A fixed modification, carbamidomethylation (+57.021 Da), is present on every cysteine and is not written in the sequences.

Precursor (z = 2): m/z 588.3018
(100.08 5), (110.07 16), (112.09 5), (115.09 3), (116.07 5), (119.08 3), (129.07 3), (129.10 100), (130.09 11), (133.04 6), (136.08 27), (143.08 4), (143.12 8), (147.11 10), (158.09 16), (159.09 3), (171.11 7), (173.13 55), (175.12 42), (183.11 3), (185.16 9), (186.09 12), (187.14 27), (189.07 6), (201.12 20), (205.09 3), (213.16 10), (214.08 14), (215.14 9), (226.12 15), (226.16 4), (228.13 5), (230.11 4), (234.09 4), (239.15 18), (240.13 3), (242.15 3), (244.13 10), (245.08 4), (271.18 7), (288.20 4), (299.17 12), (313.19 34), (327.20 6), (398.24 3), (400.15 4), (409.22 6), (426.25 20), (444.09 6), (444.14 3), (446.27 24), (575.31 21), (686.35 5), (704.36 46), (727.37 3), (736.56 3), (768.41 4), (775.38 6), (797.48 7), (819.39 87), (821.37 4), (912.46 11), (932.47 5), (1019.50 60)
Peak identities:
y(1): 175.12
y(2): 288.20
y(4): 446.27
y(5): 575.31
y(6): 704.36
y(7): 819.39
y(8): 932.47
y(9): 1019.50
b(3): 244.13
y(1)-NH3: 158.09
y(2)-NH3: 271.18
y(6)-H2O: 686.35
b(3)-H2O: 226.12
a(2): 129.10
int(SI-CO): 173.13
int(SI-H2O): 183.11
int(TI-CO): 187.14
int(SI): 201.12
int(TI): 215.14
int(DE): 245.08
immonium R-NH3: 112.09
Peptide call: GVSIDEEGTIR [99%]
Modified residues: none | Error: +5.2 ppm | Cleavages seen: 8 of 10 | Protein: FAD-binding PCMH-type domain-containing protein (HMPREF9195_01261, A0AA87NS94) | Residues: 60-70 | Neutral mass: 1174.589 Da

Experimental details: Sample details: material: cell pellet. Proteolytic enzyme: trypsin. The instrument in this experiment was Q Exactive.